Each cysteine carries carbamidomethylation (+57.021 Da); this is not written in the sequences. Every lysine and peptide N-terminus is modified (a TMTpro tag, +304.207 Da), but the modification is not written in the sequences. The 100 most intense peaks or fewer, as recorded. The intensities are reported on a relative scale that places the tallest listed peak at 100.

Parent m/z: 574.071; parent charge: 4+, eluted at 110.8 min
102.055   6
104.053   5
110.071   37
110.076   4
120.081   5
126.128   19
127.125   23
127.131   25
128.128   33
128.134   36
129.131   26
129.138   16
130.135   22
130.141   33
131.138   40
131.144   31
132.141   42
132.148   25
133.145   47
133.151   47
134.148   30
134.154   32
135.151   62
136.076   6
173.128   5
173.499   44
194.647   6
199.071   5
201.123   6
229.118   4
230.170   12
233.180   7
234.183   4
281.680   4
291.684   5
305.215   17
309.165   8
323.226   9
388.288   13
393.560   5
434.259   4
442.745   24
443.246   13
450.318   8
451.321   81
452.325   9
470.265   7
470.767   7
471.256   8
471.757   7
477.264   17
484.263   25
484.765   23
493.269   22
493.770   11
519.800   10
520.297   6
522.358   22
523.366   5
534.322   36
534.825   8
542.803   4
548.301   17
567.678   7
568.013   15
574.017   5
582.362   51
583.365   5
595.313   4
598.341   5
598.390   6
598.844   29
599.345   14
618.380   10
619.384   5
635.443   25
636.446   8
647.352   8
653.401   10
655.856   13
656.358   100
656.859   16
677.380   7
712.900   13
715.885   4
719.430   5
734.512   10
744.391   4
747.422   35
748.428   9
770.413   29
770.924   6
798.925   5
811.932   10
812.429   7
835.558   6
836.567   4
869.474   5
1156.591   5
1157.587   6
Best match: GDASKEDIDTAMK
Reliability: 0.99
Other contenders: none found
Molecular formula: C79[13C]21H168N18[15N]6O33S; Calculated mass: 2292.2453 Da; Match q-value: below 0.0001; From protein: Hydroxyacyl-coenzyme A dehydrogenase, mitochondrial (Hadh, Q61425); Location: 237-249; Species: Mus musculus
Matched peaks:
102.06,imm E
104.05,imm M
126.13,reporter
127.13,reporter
127.13,reporter
128.13,reporter
128.13,reporter
129.13,reporter
129.14,reporter
130.14,reporter
130.14,reporter
131.14,reporter
131.14,reporter
132.14,reporter
132.15,reporter
133.15,reporter
133.15,reporter
134.15,reporter
134.15,reporter
135.15,reporter
291.68,y2++
305.22,intact tag
451.32,y1
452.33,y1 iso1
477.26,b2
534.32,b5++
534.83,b5++ iso1
548.30,b3
582.36,y2
583.37,y2 iso1
598.84,b6++
599.35,b6++ iso1
647.35,b7-H2O++
653.40,y3
656.36,b7++
656.86,b7++ iso1
677.38,internal-KED
712.90,b8++
770.41,b9++
811.93,b10-H2O++
812.43,b10-H2O++ iso1
869.47,y5
Apparently also in the isolation window: ELAEHTVIAK, 3+, precursor 573.68. Ions: y2 522.36, b3 618.38, y3 635.44, y4 734.51, b4 747.42, y5 835.56

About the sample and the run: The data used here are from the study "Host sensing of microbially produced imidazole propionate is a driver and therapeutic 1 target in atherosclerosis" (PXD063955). Sample species: Mus musculus. Protein digestion was performed with trypsin. Instrument: Orbitrap Fusion (fragmentation by HCD).